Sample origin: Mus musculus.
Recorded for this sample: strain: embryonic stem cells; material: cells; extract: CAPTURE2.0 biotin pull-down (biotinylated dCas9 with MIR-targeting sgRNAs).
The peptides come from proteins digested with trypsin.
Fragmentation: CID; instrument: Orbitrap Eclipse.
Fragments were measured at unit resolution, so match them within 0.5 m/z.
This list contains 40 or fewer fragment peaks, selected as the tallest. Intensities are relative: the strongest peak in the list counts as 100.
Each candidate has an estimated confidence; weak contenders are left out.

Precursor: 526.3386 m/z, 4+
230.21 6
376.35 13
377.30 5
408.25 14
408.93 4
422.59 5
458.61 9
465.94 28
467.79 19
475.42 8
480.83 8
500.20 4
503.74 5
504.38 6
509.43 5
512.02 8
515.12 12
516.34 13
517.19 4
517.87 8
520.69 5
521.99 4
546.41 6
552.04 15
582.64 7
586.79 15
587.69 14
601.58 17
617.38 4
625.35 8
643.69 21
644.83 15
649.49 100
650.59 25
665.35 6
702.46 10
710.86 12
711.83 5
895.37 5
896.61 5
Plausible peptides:
1. [TMT6plex]-IK[TMT6plex]DDK[TMT6plex]LPTQK[TMT6plex]: 0.99
Formula: C84[13C]16H172N18[15N]4O25; Share of listed intensity explained: 23%; Cleavages seen: 4 of 9
What each peak is: y1 +K[TMT6plex] 376.35; y2 +Q 504.38; y4 +PT 702.46; y6++ +K[TMT6plex]L 586.79; b4++ 465.94; b6+++ +K[TMT6plex]L 467.79; y5++ or b3++ 408.25; precursor-H2O++++ 521.99; y1 isotope 377.30